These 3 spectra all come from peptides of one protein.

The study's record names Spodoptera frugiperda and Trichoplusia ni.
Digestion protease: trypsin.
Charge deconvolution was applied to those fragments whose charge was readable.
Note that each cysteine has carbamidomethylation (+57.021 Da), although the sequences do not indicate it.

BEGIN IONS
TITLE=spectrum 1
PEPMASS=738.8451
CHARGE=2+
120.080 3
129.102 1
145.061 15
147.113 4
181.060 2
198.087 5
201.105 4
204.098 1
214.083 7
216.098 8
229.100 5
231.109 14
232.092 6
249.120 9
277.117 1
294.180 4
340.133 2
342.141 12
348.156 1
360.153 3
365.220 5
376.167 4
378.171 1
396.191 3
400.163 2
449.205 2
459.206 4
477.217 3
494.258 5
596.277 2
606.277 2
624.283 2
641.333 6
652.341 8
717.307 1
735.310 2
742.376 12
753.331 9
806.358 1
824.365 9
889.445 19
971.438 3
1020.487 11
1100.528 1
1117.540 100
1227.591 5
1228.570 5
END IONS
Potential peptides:
#1 SGSQPMFTFEAFK, probability 0.99
Peak assignments: Imm-F 120.08 | y1-H2O 129.10 | b2 145.06 | y1 147.11 | SQ-H2O internal 198.09 | PM-CO internal 201.11 | a3 204.10 | b3-H2O 214.08 | SQ internal 216.10 | PM internal 229.10 | b3 232.09 | FE internal 277.12 | y2 294.18 | b4-H2O 342.14 | FEA internal 348.16 | b4 360.15 | y3 365.22 | PMF internal 376.17 | FTF internal 396.19 | TFEA internal 449.21 | PMFT internal 477.22 | y4 494.26 | PMFTF internal 624.28 | y5 641.33 | b7-H2O 717.31 | b7 735.31 | y6 742.38 | PMFTFE internal 753.33 | y7 889.45 | y8 1020.49 | y9-NH3 1100.53 | y9 1117.54 | y10-H2O 1227.59 | y10-NH3 1228.57

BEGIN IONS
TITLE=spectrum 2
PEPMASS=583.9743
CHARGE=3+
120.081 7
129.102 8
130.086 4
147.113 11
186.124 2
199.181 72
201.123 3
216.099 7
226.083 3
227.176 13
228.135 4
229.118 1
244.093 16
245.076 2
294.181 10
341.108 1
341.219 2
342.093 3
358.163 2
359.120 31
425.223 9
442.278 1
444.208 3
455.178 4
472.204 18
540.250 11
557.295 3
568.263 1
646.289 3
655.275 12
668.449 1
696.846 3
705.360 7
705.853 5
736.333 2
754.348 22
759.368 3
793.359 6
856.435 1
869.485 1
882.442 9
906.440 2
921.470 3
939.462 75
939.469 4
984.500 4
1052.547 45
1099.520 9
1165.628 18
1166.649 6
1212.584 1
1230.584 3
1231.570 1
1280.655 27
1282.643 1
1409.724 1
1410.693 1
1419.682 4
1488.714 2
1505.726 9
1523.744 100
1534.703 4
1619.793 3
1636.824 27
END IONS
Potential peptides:
#1 LINEDLLGKVDDMFK, probability 0.99
Peak assignments: Imm-F 120.08 | y1-H2O 129.10 | y1-NH3 130.09 | y1 147.11 | GK internal 186.12 | a2 199.18 | DL-CO internal 201.12 | NE-CO internal 216.10 | NE-H2O internal 226.08 | b2 227.18 | IN internal 228.14 | DL internal 229.12 | NE internal 244.09 | ED internal 245.08 | y2 294.18 | NED-H2O internal 341.11 | b3 341.22 | EDL internal 358.16 | NED internal 359.12 | y3 425.22 | INED internal 472.20 | y4 540.25 | b5-NH3 568.26 | y5 655.28 | y12-NH3²⁺ 696.85 | y12²⁺ 705.36 | y6-H2O 736.33 | y6 754.35 | y7 882.44 | y8 939.46 | y9 1052.55 | y10 1165.63 | y11 1280.66 | y13-H2O 1505.73 | y13 1523.74 | y14-NH3 1619.79 | y14 1636.82

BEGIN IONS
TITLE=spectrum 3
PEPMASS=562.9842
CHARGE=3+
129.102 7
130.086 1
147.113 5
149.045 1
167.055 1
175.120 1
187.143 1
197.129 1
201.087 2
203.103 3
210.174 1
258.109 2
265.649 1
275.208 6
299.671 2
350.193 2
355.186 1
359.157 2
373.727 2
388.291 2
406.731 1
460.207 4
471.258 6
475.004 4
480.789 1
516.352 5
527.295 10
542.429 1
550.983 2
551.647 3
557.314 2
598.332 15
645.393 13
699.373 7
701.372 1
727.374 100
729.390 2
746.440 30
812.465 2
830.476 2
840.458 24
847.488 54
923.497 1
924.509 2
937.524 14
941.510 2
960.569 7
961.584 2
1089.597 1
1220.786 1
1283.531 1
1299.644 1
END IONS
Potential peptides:
#1 IRQEAEITTEQIKK, probability 0.99
Peak assignments: y1-H2O 129.10 | y1-NH3 130.09 | y1 147.11 | EA internal 201.09 | TT internal 203.10 | QE internal 258.11 | y2 275.21 | b5²⁺ 299.67 | b6-H2O²⁺ 355.19 | TEQ internal 359.16 | y6²⁺ 373.73 | y3 388.29 | TTEQ internal 460.21 | b8²⁺ 471.26 | y8²⁺ 480.79 | y4 516.35 | b4 527.30 | parent-NH3³⁺ 557.31 | b5 598.33 | y5 645.39 | b6 727.37 | y6 746.44 | a7 812.47 | b7 840.46 | y7 847.49 | b8-H2O 923.50 | b8 941.51 | y8 960.57 | b11 1299.64

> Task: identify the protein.
Ankyrin-1-like isoform X1 (LOC113497879, A0A7E5VYS0, Trichoplusia ni).